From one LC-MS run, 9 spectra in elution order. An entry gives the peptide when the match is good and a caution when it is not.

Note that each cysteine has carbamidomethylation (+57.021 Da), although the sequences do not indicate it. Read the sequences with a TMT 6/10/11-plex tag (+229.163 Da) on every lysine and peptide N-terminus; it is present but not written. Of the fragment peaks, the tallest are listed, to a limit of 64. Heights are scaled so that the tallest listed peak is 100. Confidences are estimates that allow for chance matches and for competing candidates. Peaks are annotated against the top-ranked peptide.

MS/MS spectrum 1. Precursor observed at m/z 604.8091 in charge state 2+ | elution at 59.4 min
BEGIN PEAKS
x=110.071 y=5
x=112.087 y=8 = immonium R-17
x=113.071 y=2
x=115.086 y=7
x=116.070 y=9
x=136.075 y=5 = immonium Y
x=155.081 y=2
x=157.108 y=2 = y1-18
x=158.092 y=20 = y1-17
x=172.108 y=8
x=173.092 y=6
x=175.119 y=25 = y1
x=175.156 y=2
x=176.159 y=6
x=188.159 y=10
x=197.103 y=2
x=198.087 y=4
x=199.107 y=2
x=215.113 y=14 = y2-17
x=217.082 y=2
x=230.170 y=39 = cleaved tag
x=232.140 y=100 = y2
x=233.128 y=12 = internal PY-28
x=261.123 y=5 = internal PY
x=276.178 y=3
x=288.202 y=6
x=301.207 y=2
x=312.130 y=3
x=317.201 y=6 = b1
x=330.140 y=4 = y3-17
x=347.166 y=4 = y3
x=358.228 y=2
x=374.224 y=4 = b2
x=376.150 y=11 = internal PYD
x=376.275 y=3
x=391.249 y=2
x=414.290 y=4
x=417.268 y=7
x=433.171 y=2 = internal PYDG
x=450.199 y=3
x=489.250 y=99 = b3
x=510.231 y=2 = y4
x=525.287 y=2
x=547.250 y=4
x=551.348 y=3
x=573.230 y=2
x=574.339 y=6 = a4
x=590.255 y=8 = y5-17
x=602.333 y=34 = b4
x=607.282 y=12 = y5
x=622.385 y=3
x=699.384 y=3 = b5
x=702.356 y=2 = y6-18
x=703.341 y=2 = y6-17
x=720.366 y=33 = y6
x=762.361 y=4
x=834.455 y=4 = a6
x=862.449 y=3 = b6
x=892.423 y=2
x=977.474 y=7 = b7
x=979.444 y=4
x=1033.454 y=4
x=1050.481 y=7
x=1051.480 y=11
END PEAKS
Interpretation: SGDLPYDGR
Assignment confidence: 99%
Calculated monoisotopic mass: 1207.6036 Da
Intensity explained: 76%
Species: Homo sapiens
Residues whose order the peaks leave open: none

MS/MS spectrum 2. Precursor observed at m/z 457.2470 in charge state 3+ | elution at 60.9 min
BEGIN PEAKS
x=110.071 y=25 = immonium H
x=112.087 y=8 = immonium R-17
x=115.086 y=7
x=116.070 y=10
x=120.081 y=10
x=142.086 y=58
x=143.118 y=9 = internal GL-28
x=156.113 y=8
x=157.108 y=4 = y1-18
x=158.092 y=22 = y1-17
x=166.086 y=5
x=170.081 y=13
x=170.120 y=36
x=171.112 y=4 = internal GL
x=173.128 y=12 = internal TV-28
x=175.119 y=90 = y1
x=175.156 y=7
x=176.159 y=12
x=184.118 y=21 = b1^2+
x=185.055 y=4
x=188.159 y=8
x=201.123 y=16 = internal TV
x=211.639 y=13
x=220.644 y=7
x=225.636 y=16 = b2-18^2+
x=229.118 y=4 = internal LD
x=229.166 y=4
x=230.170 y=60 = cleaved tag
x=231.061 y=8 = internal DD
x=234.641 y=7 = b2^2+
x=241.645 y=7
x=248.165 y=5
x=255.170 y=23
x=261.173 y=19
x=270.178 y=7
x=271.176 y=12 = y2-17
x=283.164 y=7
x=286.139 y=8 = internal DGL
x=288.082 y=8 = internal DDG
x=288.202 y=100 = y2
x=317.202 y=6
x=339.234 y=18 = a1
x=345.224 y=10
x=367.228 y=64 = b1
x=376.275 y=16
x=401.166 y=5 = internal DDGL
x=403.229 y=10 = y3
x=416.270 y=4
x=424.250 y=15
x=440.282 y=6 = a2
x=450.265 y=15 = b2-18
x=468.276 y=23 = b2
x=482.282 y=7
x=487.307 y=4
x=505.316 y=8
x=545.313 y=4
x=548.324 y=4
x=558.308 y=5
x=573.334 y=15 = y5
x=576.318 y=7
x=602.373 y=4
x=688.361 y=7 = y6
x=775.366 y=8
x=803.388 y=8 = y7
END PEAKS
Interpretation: HTVDDGLDIR
Assignment confidence: 99%
Calculated monoisotopic mass: 1368.7200 Da
Intensity explained: 62%
Species: Homo sapiens
Residues whose order the peaks leave open: G6-L7

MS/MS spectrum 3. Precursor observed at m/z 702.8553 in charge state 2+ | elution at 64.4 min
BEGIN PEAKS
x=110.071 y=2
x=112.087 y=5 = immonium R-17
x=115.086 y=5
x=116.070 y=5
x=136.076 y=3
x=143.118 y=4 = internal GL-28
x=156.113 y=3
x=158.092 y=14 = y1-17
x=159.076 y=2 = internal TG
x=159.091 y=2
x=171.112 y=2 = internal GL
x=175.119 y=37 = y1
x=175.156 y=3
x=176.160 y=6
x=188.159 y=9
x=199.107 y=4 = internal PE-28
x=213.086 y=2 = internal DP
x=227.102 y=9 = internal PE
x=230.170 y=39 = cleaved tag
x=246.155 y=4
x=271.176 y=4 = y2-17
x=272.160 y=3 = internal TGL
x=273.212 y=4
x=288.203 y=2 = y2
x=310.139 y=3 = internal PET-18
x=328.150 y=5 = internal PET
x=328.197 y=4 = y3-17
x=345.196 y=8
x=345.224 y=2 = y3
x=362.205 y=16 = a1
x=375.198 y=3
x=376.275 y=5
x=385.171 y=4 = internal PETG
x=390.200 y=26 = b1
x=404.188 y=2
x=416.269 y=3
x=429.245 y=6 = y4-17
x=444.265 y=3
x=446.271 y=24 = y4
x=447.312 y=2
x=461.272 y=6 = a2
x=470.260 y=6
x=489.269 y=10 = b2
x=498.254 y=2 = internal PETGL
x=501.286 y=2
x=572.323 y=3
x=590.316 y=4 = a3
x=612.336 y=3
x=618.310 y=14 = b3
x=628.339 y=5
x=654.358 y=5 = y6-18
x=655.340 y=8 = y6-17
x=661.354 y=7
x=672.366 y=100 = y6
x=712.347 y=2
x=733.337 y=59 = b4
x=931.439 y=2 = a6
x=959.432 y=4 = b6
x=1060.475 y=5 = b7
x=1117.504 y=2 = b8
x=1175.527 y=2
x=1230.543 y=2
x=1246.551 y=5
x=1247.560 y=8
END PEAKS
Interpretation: CVEDPETGLR
Assignment confidence: 99%
Calculated monoisotopic mass: 1403.6918 Da
Intensity explained: 79%
Species: Homo sapiens
Residues whose order the peaks leave open: P5-E6

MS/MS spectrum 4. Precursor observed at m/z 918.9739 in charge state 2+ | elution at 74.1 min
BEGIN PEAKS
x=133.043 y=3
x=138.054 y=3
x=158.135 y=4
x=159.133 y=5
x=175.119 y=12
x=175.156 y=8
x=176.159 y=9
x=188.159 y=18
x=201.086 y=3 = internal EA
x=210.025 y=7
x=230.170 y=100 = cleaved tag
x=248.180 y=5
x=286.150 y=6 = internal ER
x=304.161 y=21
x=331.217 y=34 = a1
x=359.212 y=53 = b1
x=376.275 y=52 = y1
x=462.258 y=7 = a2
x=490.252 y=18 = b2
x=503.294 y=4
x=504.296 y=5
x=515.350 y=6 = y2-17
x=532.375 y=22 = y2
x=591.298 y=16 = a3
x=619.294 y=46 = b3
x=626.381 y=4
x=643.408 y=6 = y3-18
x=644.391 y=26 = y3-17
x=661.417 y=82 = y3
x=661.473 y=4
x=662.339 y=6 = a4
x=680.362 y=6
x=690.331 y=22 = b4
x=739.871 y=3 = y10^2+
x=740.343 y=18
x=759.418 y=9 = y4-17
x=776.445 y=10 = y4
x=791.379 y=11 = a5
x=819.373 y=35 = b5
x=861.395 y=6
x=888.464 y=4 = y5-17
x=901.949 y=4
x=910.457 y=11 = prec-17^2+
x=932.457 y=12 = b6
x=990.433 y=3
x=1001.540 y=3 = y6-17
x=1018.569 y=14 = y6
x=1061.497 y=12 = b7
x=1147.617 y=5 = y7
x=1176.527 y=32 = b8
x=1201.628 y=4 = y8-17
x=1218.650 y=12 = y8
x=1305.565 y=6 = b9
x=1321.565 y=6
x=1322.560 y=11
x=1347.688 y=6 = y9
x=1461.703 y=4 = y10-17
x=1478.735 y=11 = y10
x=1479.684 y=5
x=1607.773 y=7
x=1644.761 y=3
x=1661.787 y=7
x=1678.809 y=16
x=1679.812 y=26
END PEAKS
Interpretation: EMEAELEDERK
Assignment confidence: 99%
Calculated monoisotopic mass: 1835.9341 Da
Intensity explained: 75%
Species: Homo sapiens
Residues whose order the peaks leave open: none

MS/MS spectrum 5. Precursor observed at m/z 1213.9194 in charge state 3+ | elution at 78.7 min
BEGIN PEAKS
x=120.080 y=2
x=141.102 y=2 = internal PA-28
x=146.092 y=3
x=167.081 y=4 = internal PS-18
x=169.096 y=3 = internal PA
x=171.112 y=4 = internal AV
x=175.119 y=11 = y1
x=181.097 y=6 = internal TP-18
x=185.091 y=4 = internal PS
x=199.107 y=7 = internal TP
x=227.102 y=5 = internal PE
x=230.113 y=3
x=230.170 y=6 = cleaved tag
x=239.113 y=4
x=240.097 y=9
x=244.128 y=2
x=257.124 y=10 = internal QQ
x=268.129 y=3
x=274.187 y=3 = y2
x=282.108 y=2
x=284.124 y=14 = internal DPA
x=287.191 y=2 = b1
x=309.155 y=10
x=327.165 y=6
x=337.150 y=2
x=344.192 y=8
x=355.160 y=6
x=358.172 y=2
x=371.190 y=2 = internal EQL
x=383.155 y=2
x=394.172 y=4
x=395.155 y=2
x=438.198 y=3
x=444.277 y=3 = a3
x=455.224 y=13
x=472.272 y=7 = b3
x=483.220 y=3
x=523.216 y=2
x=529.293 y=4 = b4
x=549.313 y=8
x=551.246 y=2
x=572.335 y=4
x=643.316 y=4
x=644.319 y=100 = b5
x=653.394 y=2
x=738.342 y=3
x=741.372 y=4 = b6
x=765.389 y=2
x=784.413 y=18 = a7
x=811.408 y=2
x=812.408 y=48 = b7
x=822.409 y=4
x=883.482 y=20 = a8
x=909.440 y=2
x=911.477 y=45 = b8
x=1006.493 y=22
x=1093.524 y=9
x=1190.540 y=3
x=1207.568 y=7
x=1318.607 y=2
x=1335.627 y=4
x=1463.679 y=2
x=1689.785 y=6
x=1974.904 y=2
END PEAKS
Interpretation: GGQGDPAVPAQQPADPSTPERQSS[Phospho]PSGSEQLVR
Assignment confidence: 30%
Other candidates: GGQGDPAVPAQQPADPSTPERQSSPSGS[Phospho]EQLVR (prob. 20%); GGQGDPAVPAQQPADPSTPERQSSPS[Phospho]GSEQLVR (prob. 15%); GGQGDPAVPAQQPADPSTPERQS[Phospho]SPSGSEQLVR (prob. 10%)
The doubt is over which residue is modified.

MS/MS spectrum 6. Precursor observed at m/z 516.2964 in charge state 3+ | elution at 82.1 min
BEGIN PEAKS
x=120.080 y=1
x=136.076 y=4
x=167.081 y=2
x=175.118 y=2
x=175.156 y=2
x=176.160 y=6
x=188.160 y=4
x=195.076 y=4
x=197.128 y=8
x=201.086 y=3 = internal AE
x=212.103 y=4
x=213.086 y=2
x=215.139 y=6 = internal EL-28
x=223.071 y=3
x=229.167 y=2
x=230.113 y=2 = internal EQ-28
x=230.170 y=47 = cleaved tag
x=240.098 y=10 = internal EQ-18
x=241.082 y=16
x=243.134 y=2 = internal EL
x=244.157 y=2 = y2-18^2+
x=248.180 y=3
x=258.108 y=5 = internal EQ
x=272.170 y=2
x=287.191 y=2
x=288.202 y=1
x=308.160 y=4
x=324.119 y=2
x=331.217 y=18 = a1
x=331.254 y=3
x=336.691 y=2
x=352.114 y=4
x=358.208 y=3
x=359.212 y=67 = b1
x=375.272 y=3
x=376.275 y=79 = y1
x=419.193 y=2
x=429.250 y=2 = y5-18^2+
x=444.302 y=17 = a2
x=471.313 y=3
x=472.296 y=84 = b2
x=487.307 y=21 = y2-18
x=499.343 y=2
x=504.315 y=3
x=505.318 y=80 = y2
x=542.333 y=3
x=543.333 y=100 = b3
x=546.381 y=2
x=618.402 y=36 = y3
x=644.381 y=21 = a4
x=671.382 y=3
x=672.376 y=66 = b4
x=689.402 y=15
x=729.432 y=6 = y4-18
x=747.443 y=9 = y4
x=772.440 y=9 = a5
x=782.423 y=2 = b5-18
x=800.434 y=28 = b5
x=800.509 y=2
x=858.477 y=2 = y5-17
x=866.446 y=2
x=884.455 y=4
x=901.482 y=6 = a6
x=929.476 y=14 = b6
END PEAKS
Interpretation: ELAEQELEK
Assignment confidence: 99%
Calculated monoisotopic mass: 1545.8656 Da
Intensity explained: 85%
Species: Homo sapiens
Residues whose order the peaks leave open: none

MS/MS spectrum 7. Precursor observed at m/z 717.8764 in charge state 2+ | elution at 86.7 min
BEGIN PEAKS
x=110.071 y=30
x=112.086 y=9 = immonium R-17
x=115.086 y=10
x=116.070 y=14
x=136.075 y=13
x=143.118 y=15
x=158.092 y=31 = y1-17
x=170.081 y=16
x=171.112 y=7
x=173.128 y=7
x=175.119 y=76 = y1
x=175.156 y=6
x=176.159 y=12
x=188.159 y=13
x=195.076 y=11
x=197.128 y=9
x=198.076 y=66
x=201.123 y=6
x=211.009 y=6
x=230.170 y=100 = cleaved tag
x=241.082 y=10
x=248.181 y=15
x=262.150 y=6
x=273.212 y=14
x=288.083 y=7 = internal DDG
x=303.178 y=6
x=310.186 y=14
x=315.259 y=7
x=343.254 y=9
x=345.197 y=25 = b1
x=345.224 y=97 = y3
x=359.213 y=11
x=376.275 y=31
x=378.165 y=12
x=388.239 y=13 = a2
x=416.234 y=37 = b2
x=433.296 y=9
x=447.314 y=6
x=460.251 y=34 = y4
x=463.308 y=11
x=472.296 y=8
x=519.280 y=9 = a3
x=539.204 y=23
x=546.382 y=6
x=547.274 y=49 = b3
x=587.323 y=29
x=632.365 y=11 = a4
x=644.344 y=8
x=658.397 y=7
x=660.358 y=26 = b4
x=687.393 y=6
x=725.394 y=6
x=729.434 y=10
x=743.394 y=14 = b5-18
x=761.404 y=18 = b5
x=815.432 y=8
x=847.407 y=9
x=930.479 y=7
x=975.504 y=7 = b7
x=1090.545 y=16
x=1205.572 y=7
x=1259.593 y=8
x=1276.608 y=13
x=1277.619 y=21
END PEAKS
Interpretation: DAMITVDDGIR
Assignment confidence: 99%
Calculated monoisotopic mass: 1433.7387 Da
Intensity explained: 49%
Species: Homo sapiens
Residues whose order the peaks leave open: V6-D7, G9-I10

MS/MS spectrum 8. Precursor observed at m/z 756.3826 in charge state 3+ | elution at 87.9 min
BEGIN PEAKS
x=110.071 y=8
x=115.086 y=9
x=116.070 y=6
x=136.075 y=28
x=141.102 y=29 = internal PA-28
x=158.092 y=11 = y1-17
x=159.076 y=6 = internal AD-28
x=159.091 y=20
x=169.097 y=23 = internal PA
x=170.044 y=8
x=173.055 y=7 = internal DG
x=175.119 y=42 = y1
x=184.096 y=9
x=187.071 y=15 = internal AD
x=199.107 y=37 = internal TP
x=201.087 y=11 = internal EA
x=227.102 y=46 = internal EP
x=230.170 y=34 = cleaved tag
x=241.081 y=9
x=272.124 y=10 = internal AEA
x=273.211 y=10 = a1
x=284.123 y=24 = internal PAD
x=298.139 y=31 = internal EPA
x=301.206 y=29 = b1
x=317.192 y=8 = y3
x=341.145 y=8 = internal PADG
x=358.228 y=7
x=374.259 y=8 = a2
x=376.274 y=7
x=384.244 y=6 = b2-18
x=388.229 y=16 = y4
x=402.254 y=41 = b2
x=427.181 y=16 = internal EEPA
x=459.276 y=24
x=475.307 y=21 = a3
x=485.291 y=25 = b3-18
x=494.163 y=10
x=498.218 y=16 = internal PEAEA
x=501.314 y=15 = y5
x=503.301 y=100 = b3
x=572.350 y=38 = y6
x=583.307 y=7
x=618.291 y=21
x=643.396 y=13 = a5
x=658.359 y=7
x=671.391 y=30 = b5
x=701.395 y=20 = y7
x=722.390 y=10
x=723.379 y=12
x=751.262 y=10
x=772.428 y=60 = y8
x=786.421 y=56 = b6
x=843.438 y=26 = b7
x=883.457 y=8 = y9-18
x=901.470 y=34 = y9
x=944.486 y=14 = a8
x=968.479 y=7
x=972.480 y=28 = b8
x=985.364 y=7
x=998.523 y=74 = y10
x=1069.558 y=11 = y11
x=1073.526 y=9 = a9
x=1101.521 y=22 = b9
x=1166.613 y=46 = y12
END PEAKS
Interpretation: ATTPADGEEPAPEAEALAAAR
Assignment confidence: 99%
Calculated monoisotopic mass: 2266.1280 Da
Intensity explained: 83%
Species: Homo sapiens
Residues whose order the peaks leave open: P4-A5

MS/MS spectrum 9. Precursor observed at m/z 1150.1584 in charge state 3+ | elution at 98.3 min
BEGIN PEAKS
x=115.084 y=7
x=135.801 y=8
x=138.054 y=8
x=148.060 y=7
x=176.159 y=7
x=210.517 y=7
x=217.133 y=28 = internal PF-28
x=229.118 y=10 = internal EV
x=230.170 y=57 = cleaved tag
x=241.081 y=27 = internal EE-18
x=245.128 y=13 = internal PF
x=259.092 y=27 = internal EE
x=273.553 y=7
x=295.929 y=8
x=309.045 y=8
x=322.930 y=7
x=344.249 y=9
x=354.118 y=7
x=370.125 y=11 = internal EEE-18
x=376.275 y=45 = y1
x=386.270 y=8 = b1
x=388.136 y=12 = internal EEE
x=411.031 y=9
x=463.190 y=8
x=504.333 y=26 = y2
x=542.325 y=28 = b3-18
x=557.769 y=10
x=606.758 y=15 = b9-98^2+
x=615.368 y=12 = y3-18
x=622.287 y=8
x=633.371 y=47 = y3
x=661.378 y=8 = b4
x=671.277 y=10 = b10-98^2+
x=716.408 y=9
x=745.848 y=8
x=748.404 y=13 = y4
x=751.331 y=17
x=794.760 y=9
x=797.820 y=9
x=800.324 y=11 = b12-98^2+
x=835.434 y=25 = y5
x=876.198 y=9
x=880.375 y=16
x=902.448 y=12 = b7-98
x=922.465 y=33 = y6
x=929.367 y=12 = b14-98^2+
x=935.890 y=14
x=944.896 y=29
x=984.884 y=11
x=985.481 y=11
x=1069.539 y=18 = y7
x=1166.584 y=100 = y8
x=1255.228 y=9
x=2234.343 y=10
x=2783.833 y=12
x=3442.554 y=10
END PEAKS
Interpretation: RSSTS[Phospho]GDT[Phospho]EEEEEEEVVPFSSDEQK
Assignment confidence: 45%
Other candidates: RSS[Phospho]TSGDT[Phospho]EEEEEEEVVPFSSDEQK (prob. 30%); RS[Phospho]STSGDT[Phospho]EEEEEEEVVPFSSDEQK (prob. 15%)
The doubt is over which residue is modified.
Species: Homo sapiens

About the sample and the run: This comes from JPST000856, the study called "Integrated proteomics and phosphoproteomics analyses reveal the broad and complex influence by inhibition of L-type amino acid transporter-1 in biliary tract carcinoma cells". This sample is of Homo sapiens origin. Sample details: strain: KKU-213; material: biliary tract cancer cells; extract: whole proteome. Peptides were generated by digestion with trypsin. Instrument of acquisition: Q Exactive.